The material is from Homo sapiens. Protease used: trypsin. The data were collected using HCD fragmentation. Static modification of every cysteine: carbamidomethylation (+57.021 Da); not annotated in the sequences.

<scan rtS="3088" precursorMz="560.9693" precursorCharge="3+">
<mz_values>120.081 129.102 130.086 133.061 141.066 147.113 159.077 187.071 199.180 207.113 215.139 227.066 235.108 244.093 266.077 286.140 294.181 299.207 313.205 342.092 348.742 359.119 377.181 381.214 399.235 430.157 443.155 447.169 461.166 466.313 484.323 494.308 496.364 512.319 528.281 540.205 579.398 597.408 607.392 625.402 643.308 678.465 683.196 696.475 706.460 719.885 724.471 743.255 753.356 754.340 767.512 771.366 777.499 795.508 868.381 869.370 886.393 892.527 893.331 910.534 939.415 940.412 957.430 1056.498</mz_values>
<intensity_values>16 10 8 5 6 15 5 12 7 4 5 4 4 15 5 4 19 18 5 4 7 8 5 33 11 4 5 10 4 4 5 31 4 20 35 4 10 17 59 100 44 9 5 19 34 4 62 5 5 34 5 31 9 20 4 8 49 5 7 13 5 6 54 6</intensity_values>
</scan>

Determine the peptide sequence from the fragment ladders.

The precursor appears at m/z 560.9693 with charge 3+; its neutral mass is 1679.886 Da.

For the y series, read from the C-terminus and start from water plus a proton (19.018):
y1 147.113: +128.095 = K
y2 294.181: +147.068 = F
y3 381.214: +87.033 = S
y4 528.281: +147.067 = F
y5 643.308: +115.027 = D
y6 771.366: +128.058 = Q
y7 886.393: +115.027 = D
y8 957.430: +71.037 = A
y9 1056.498: +99.068 = V
The last y ion falls 624.40 short of MH+, which corresponds to an unassigned stretch

b ions: N-terminus first, starting mass one proton (1.007):
b 399.235: +398.228 = an unassigned stretch
b 512.319: +113.084 = L/I
b 625.402: +113.083 = L/I
b 724.471: +99.069 = V
b 795.508: +71.037 = A
b 910.534: +115.026 = D

Reading, N- to C-terminus: {398.228}LLVADQDFSFK (unresolved stretches are given as masses). Read L as L or I.

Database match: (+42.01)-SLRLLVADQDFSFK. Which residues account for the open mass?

Gap 398.228 -> (+42.01)-SLR (398.228)
Total: 1679.888 Da calculated, 1679.886 Da from the precursor.

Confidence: confident, 99%
Fragment ions: 120.081 is F immonium, 129.102 is y1-H2O, 130.086 is y1-NH3, 147.113 is y1, 159.077 is internal AD-CO, 187.071 is internal AD, 207.113 is internal FS-CO, 215.139 is a2, 235.108 is internal FS, 244.093 is internal DQ, 286.140 is internal VAD, 294.181 is y2, 313.205 is b5^2+, 359.119 is internal DQD, 377.181 is y6-H2O^2+, 381.214 is y3, 399.235 is b3, 430.157 is internal ADQD, 484.323 is a4, 494.308 is b4-H2O, 512.319 is b4, 528.281 is y4, 597.408 is a5, 607.392 is b5-H2O, 625.402 is b5, 643.308 is y5, 696.475 is a6, 706.460 is b6-H2O, 719.885 is y12^2+, 724.471 is b6, 753.356 is y6-H2O, 754.340 is y6-NH3, 767.512 is a7, 771.366 is y6, 777.499 is b7-H2O, 795.508 is b7, 868.381 is y7-H2O, 869.370 is y7-NH3, 886.393 is y7, 892.527 is b8-H2O, 910.534 is b8, 939.415 is y8-H2O, 940.412 is y8-NH3, 957.430 is y8, 1056.498 is y9